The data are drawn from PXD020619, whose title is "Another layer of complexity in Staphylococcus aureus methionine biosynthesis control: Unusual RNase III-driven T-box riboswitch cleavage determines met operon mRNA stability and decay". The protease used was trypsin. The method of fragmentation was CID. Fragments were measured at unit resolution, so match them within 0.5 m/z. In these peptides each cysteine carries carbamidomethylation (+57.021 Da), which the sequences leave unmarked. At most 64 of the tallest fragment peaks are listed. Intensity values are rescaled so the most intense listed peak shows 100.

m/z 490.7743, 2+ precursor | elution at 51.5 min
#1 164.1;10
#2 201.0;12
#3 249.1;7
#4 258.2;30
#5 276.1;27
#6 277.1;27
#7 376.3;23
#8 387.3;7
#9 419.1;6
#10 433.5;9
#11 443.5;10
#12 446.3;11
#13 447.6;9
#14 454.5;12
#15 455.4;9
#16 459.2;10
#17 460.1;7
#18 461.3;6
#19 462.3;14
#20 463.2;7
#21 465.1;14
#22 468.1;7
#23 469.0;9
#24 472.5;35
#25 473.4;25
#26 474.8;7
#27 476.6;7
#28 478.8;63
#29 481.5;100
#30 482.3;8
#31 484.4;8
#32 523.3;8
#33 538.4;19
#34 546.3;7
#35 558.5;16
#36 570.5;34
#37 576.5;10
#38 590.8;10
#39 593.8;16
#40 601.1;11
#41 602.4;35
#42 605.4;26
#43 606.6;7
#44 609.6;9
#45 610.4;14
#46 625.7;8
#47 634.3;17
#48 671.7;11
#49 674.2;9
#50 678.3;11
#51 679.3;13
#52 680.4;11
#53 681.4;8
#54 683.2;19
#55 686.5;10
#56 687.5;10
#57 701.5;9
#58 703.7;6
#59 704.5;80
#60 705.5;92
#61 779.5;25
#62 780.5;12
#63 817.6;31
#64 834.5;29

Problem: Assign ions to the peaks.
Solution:
276.1: y2
605.4: y5
704.5: y6
817.6: y7
164.1: b1
277.1: b2
376.3: b3
576.5: b5
705.5: b6
834.5: b7
258.2: y2-H2O
387.3: y3-H2O
558.5: b5-H2O
249.1: a2
481.5: precursor-H2O++
606.6: y5 iso1

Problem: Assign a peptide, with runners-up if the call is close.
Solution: [+26.0157]-HLVTVEEK
Confidence: probable, 85%
Could also be: another sequence or form (outside chance, 15%)